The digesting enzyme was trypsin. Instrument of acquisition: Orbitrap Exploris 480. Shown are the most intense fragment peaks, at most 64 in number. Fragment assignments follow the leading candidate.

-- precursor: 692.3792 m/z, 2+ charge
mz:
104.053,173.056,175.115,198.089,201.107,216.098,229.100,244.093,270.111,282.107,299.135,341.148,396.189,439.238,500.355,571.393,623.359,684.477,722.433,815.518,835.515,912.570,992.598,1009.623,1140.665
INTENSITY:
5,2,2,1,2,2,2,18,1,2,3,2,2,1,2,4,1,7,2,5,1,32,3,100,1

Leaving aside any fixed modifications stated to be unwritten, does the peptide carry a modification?
Modifications to report: none.

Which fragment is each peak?
mz,ion
500.355,y4
571.393,y5
684.477,y6
815.518,y7
912.570,y8
1009.623,y9
1140.665,y10
173.056,b2
244.093,b3
992.598,y9-NH3
216.098,a3
201.107,internal-MP-CO
229.100,internal-MP
439.238,internal-PPML
623.359,internal-PPMLAL
104.053,immonium M

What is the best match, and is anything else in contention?
GDAMPPMLALVLR
Conf.: confident
Also possible: none found